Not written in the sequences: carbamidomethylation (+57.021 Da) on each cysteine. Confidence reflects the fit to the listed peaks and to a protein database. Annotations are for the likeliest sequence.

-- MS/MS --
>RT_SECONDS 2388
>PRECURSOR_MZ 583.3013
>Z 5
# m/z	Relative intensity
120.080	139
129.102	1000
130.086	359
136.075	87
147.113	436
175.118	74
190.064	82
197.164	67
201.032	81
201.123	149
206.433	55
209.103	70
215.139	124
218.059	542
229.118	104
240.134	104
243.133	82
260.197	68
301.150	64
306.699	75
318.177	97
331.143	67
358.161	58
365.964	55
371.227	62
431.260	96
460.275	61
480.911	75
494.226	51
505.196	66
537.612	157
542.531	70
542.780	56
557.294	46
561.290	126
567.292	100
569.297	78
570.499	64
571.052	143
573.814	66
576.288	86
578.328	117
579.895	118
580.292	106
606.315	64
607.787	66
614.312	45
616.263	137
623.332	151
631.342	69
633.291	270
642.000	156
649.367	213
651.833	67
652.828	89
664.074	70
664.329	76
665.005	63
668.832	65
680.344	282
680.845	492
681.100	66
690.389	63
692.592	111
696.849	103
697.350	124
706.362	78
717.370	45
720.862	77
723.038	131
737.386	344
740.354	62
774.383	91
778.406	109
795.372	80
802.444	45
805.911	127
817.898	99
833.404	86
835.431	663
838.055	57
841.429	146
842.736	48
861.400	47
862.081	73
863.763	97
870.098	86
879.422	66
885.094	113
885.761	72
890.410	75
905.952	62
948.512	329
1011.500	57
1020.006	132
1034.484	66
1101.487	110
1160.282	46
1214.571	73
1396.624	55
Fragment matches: 147.11 [y1 +K]; 260.20 [y2 +I]; 460.28 [y4 +EA]; 623.33 [y11 2+]; 680.85 [y12 2+ +D]; 737.39 [y13 2+ +I]; 805.91 [y14 2+ +H]; 537.61 [y14 3+]; 841.43 [y15 2+ +A]; 561.29 [y15 3+]; 905.95 [y16 2+ +E]; 642.00 [y17 3+ +L]; 1020.01 [y18 2+ +D]; 680.34 [y18 3+]; 723.04 [y19 3+ +K]; 371.23 [b3 +KLE]; 633.29 [b5 +M(ox)D]; 651.83 [b11 2+]; 885.09 [b23 3+]; 129.10 [y1-H2O]; 130.09 [y1-NH3]; 557.29 [y5-H2O]; 1011.50 [y18-NH3 2+]; 569.30 [b5-CH4SO]; 616.26 [b5-NH3]; 570.50 [precursor-CH4SO 5+]; 579.90 [precursor-NH3 5+]; 358.16 [int DLE]; 505.20 [int LEM(ox)D]
Ranking:
1. KLEM(ox)DLKDLEAHIDSANKNRDEAIK [confident]
Modifications: oxidation on M4
Calculated monoisotopic mass: 2911.4709 Da
Error: -0.3 ppm
Explained intensity: 43%
Organism: Homo sapiens
Observed mass: 2911.470 Da
Order not fixed by the main ion series: K1-E3, M4-D5, S15-D21, E22-A23

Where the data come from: Origin (species): Homo sapiens. Sample details: clinical group: histologically normal; time: fetal; material: testis; extract: basic reversed-phase peptide fractionation; method: basic reversed-phase fractionation, LTQ Orbitrap Elite; fraction: 05. Proteins were digested with trypsin. The method of fragmentation was HCD.